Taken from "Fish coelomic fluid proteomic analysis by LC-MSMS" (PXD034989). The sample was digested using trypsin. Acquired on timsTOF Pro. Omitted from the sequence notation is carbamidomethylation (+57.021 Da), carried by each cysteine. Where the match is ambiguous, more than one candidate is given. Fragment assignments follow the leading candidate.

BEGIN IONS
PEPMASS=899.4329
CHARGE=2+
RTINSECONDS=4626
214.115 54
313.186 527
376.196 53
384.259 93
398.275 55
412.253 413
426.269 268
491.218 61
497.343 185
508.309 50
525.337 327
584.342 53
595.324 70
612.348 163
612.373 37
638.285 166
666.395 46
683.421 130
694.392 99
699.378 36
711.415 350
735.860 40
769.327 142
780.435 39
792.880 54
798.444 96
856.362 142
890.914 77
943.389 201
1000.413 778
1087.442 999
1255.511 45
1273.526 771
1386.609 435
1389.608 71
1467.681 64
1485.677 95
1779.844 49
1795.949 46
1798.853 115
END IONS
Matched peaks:
ion	m/z
y3 +NSR	376.196
y4 +D	491.218
y5 +F	638.285
y6 +M	769.327
y7 +S	856.362
y8 +S	943.389
y9 +G	1000.413
y10 +S	1087.442
y11 +W	1273.526
y12 +L	1386.609
y13 +V	1485.677
y14 2+ +V	792.880
b2 +VN	214.115
b3 +V	313.186
b4 +V	412.253
b5 +L	525.337
b6 +W	711.415
b7 +S	798.444
y11-H2O	1255.511
y13-H2O	1467.681
b5-NH3	508.309
b6-NH3	694.392
b7-H2O	780.435
a4	384.259
a5	497.343
a6	683.421
prec-NH3 2+	890.914
internal-NVVL	426.269
Interpretation: VNVVLWSGSSMFDNSR
Posterior probability: 0.99
Mods: none; Molecular formula: C78H120N22O25S; Monoisotopic mass: 1796.8516 Da; Bond coverage: 12 of 15; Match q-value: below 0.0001; Order not shown by the fragments: V1-N2, N14-R16